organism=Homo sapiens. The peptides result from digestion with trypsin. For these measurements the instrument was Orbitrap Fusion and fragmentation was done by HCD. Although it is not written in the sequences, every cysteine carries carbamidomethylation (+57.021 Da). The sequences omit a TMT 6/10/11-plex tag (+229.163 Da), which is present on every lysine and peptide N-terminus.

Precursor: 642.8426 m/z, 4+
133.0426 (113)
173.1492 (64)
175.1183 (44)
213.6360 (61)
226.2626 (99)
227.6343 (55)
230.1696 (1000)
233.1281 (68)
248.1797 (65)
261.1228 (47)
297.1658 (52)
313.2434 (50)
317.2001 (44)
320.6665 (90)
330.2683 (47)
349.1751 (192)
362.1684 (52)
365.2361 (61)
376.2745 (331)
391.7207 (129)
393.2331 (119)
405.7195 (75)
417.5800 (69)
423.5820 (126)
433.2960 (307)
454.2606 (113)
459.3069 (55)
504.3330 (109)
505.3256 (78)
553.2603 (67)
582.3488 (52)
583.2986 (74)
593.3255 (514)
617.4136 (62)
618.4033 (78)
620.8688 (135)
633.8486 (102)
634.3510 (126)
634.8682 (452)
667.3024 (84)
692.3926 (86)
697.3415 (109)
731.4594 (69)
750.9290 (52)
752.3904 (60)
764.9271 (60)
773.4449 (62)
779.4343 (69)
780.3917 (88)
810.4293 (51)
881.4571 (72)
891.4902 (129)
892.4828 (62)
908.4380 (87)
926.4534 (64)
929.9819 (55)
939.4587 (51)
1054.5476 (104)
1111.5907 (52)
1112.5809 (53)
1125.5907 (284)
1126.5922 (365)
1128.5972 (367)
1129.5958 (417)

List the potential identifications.
SHEGGITKPYTCSVCGK
Confidence in the match: 99%

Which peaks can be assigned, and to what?
133.0426: imm(C(cam)); 227.6343: b2++; 230.1696: whole tag; 297.1658: y3++; 317.2001: b1; 320.6665: b4++; 349.1751: b5++; 362.1684: PYT internal; 376.2745: y1; 405.7195: b6++; 423.5820: b8+++; 433.2960: y2; 454.2606: b2; 583.2986: b3; 593.3255: y3; 634.8682: b8++; 692.3926: y4; 697.3415: b5; 764.9271: b10++; 779.4343: y5; 810.4293: b6; 929.9819: b13-H2O++; 939.4587: y6; 1126.5922: y16++

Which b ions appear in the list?
b1, b2, b3, b4, b5, b6, b8 and b10.

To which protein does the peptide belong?
Vascular endothelial zinc finger 1 (VEZF1, Q14119), residues 223 to 239.